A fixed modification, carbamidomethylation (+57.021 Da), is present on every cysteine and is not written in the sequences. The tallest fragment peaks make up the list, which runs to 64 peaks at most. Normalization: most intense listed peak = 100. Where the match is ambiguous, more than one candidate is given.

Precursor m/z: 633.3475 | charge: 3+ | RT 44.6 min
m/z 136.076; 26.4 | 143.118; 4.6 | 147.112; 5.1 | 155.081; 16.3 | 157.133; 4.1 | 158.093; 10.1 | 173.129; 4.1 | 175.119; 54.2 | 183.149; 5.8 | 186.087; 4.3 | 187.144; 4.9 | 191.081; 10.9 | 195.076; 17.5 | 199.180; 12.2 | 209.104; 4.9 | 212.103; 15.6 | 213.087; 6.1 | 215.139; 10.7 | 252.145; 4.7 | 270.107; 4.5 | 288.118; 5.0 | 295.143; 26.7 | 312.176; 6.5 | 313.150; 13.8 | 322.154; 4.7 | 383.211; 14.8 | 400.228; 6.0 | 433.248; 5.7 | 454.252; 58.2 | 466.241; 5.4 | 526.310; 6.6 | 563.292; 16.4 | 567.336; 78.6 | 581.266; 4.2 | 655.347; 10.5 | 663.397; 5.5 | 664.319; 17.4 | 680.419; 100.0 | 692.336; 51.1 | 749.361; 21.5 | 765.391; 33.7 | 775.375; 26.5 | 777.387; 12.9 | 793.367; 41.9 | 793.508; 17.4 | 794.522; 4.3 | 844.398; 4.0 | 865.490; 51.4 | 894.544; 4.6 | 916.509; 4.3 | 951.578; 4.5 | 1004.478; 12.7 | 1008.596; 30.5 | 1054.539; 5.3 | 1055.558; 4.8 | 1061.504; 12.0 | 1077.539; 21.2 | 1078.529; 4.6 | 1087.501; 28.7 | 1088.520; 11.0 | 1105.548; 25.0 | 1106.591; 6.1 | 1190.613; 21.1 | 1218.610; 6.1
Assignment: SRGVYETPGGTILLAAHR (99%)
Mods: none | Chemical formula: C83H136N26O25 | Theoretical neutral mass: 1897.0170 Da | Backbone bonds with an ion: 13 of 17 | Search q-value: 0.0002 | Measured neutral mass: 1897.021 Da | Stretches of unproven order: S1-V4, T7-P8
Fragment annotation: 680.419 (y6), 567.336 (y5), 454.252 (y4), 175.119 (y1), 692.336 (b6), 1008.596 (y10), 775.375 (b7-18), 136.076 (Y immonium), 1190.613 (a12), 793.508 (y7), 563.292 (b5), 155.081 (int PG), 212.103 (int PGG), 383.211 (y3), 313.150 (int TPGG), 1004.478 (b10), 215.139 (int TI), 158.093 (y1-17), 312.176 (y2), 1218.610 (b12), 400.228 (b4), 663.397 (y6-17), 187.144 (int TI-28), 209.104 (int AH), 894.544 (y8), 951.578 (y9)

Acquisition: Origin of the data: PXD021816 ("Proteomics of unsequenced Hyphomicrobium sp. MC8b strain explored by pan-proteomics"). The sample comes from Hyphomicrobium sp. MC8b. Conditions of this sample: strain: MC8b; material: cells; medium: mineral minimal medium; time: exponential phase; genome: PRJEB40967. Digestion was done with trypsin. The instrument was Q Exactive HF.